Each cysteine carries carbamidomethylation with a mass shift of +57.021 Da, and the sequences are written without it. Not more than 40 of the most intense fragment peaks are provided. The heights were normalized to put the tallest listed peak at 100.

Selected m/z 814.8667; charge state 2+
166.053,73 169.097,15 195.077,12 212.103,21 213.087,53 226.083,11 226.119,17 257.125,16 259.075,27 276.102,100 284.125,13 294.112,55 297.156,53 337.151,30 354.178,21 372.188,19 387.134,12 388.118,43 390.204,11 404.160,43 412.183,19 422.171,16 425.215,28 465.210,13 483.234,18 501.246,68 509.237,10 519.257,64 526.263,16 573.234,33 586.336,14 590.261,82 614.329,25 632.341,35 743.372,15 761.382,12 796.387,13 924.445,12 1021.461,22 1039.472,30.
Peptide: ENKFIEYDPAQQM(ox) (confidence 99%)
Modifications: oxidation on M13 | Calculated mass: 1627.7188 Da | Cleavages seen: 9 of 12 | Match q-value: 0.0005 | Protein: Putative H/ACA ribonucleoprotein complex subunit 4 (dkc-1, O17919) | Protein's organism: Caenorhabditis elegans
Marked peaks: y1 = 166.053, internal-PA = 169.097, internal-DP = 213.087, b2-18 = 226.083, internal-QQ = 257.125, y2-18 = 276.102, internal-DPA = 284.125, y2 = 294.112, internal-PAQ = 297.156, b3-18 = 354.178, b3 = 372.188, internal-FIE = 390.204, y3-18 = 404.160, internal-DPAQ = 412.183, y3 = 422.171, internal-PAQQ = 425.215, b4-18 = 501.246, b4 = 519.257, y5-64 = 526.263, y5-17 = 573.234, y5 = 590.261, b5-18 = 614.329, b5 = 632.341, b6-18 = 743.372, b6 = 761.382, b7 = 924.445, b8-18 = 1021.461, b8 = 1039.472

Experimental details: The biological source of the sample is Caenorhabditis elegans. Proteins were proteolysed with chymotrypsin.